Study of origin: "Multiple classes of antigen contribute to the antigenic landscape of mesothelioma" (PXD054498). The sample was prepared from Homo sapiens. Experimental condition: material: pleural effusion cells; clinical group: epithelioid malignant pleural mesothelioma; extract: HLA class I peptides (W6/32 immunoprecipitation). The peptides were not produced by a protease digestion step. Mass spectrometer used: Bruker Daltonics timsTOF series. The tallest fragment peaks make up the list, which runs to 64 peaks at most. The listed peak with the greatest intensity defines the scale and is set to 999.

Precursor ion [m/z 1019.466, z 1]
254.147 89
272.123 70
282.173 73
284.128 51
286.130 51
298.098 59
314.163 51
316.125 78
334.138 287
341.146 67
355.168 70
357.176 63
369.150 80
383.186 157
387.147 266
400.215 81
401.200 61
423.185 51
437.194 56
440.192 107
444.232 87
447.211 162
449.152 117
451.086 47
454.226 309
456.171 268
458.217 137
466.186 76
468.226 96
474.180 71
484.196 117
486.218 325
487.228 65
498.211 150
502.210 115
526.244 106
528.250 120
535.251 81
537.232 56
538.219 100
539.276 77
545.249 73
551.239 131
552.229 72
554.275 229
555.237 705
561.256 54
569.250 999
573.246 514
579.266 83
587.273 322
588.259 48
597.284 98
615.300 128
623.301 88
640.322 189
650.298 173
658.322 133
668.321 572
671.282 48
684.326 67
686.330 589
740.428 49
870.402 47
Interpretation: AEADVSLPSM
Estimated probability: 99%
Chemical formula: C42H70N10O17S; Calculated mass: 1018.4641 Da; Explained intensity: 40%; Backbone bonds with an ion: 6 of 9; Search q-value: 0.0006; Source protein: Protein AHNAK2 (AHNAK2, Q8IVF2); Protein positions: 3338-3347; Residues whose order the peaks leave open: A1-A3, P8-S9
Annotated peaks: 272.12 [b3], 316.13 [y3-H2O], 334.14 [y3], 387.15 [b4], 447.21 [y4], 458.22 [a5], 486.22 [b5], 487.23 [b5 M+1], 545.25 [a6], 555.24 [b6-H2O], 573.25 [b6], 615.30 [y6-H2O], 668.32 [b7-H2O], 686.33 [b7], 870.40 [b9]